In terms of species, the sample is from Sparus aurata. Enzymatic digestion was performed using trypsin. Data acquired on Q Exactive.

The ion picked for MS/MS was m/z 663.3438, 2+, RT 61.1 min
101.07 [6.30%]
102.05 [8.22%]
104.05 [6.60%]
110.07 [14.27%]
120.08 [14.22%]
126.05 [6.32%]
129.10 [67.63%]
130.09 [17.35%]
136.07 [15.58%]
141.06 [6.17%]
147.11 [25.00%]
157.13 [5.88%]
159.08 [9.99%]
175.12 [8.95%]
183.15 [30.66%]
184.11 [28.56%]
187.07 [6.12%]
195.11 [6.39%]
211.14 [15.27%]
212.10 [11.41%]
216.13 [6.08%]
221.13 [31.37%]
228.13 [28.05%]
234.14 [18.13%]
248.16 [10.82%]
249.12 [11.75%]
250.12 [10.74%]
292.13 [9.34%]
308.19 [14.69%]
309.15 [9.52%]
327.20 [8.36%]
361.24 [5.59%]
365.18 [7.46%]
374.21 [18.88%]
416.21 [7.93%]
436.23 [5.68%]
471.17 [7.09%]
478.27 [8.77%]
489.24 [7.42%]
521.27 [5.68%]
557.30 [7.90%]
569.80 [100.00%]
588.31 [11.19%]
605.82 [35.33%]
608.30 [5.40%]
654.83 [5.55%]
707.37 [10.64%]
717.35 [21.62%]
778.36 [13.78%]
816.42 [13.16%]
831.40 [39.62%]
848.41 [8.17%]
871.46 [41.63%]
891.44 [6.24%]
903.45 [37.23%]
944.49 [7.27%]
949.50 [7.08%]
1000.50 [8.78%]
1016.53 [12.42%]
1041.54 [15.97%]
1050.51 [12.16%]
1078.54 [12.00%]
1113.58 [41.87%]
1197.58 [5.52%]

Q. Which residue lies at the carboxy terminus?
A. K = lysine.

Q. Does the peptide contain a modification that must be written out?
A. No reportable modification.

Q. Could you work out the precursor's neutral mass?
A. It is 1324.673 Da, since (m/z − 1.00728) × 2 gives that value.

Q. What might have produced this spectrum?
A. KFTENIDIMSK (prob. 99%)

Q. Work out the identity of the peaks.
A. 147.11 -> y1 | 234.14 -> y2 | 365.18 -> y3 | 478.27 -> y4 | 1050.51 -> y9 | 1197.58 -> y10 | 848.41 -> b7 | 129.10 -> y1-H2O | 130.09 -> y1-NH3 | 216.13 -> y2-H2O | 654.83 -> precursor-NH3^2+ | 102.05 -> immonium E | 104.05 -> immonium M | 120.08 -> immonium F

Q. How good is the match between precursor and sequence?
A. A theoretical m/z of 663.3421 puts the error at +2.5 ppm.

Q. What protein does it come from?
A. Tripartite motif containing 25 (trim25, A0A671TFY1), residues 277 to 287.

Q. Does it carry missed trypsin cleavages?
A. 1 left uncut: after K1.

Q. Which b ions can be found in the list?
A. b7.